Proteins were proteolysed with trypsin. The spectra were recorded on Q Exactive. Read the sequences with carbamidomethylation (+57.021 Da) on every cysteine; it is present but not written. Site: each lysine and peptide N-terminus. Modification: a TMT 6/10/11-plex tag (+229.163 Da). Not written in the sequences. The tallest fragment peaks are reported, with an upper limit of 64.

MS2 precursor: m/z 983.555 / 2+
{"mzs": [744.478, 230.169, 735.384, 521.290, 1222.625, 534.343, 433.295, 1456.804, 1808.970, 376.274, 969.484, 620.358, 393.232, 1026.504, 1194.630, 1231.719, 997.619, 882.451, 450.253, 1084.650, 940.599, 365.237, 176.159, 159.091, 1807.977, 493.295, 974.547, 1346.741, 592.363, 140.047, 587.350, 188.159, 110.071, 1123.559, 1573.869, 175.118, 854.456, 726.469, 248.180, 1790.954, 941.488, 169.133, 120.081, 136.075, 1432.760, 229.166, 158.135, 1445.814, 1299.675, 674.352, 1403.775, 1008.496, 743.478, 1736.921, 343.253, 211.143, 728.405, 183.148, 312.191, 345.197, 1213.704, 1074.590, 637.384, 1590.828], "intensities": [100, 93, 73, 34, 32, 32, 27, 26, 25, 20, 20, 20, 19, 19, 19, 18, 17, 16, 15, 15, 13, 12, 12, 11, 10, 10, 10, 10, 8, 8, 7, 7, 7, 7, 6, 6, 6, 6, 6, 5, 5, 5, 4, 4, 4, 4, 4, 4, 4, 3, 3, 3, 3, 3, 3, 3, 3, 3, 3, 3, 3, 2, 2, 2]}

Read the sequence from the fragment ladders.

At charge 2+, a precursor m/z of 983.555 gives a neutral mass of 1965.095 Da.

Here is the y series, read from the C-terminus and starting from water plus a proton (19.018):
y1 376.274: +357.256 = K(+229.16)
y2 433.295: +57.021 = G
y3 534.343: +101.048 = T
y5 744.478: +210.135 = perhaps L/I + P (order unknown)
y7 940.599: +196.121 = perhaps P + V (order unknown)
y8 997.619: +57.020 = G
y9 1084.650: +87.031 = S
y10 1231.719: +147.069 = F
y11 1346.741: +115.022 = D
y12 1445.814: +99.073 = V
y 1573.869: +128.055 = perhaps Q, or A + G (order unknown)
Delta mass, final y ion to intact peptide (MH+): 392.23 = Y with the terminal +229.16

b-ion series, N-terminus onward, starting at 1.007 (a proton):
b1 393.232: +392.225 = Y with the terminal +229.16
b2 450.253: +57.021 = G
b3 521.290: +71.037 = A
b4 620.358: +99.068 = V
b5 735.384: +115.026 = D
b6 882.451: +147.067 = F
b7 969.484: +87.033 = S
b8 1026.504: +57.020 = G
b9 1123.559: +97.055 = P
b10 1222.625: +99.066 = V
b12 1432.760: +210.135 = perhaps L/I + P (order unknown)
b14 1590.828: +158.068 = perhaps A + S, or G + T (order unknown)
Whole peptide (MH+, less water) minus the last b ion: 357.26 = K(+229.16)

That gives YGAVDFSGPV[210.135]TGK; these steps do not settle the rest.

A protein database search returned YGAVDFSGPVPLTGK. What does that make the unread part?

The gap of 210.135 is PL, calculated 210.137.
Total: 1965.098 Da calculated, 1965.095 Da from the precursor.

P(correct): 0.99
Fragment assignments: 744.478: y5, 230.169: intact tag, 735.384: b5, 521.290: b3, 1222.625: b10, 534.343: y3, 433.295: y2, 376.274: y1, 969.484: b7, 620.358: b4, 393.232: b1, 1026.504: b8, 1194.630: a10, 1231.719: y10, 997.619: y8, 882.451: b6, 450.253: b2, 1084.650: y9, 940.599: y7, 365.237: a1, 493.295: a3, 974.547: prec-H2O²⁺, 1346.741: y11, 592.363: a4, 1123.559: b9, 1573.869: y14, 854.456: a6, 726.469: y5-H2O, 941.488: a7, 120.081: imm(F), 136.075: imm(Y), 1432.760: b12, 1445.814: y12, 1008.496: b8-H2O, 211.143: internal-PL, 183.148: internal-PL-CO, 312.191: internal-PLT, 1213.704: y10-H2O, 1590.828: b14